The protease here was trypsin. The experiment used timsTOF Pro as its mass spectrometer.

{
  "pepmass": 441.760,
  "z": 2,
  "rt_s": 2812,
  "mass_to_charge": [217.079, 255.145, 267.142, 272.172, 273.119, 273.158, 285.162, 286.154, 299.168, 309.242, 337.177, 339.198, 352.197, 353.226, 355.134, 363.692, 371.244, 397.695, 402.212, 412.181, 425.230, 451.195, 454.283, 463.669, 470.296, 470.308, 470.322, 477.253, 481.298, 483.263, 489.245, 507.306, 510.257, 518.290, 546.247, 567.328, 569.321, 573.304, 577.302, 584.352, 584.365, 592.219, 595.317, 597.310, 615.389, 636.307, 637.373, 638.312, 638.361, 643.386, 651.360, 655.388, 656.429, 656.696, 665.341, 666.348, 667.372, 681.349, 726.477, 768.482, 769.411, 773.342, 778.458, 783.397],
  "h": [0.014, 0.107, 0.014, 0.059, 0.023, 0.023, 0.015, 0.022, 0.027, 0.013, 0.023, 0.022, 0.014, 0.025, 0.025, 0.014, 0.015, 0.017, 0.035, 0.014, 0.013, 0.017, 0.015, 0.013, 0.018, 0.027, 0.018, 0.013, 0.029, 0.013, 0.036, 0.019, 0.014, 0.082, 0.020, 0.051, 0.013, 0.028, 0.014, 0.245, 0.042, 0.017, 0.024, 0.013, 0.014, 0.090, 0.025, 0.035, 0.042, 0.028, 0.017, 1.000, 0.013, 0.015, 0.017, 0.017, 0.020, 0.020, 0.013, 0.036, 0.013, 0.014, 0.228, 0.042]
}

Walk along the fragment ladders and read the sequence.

Given a precursor m/z of 441.760 and a charge of 2+, the neutral mass equals 881.505 Da.

The y-ion series, read from the C-terminus, with a start of 19.018 (water plus a proton):
y2 272.172: +253.154 = a gap consistent with P + R
y3 371.244: +99.072 = V
y4 470.308: +99.064 = V
y5 584.352: +114.044 = N
y6 655.388: +71.036 = A
y7 768.482: +113.094 = L/I
Remaining mass between the last y ion and MH+: 114.03 = N

These singly charged ions give only part of the sequence: NLANVV<253.154>. L is written for L/I.

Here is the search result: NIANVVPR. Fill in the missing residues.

PR weighs 253.154, for the gap of 253.154.
Its calculated mass is 881.508 Da, and the precursor gives 881.505.

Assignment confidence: secure, 99%
Matched peaks: y(2)-NH3 = 255.145, y(2) = 272.172, b(3) = 299.168, y(3) = 371.244, y(4) = 470.308, y(5)-NH3 = 567.328, y(5) = 584.352, y(6)-NH3 = 638.361, y(6) = 655.388, y(7) = 768.482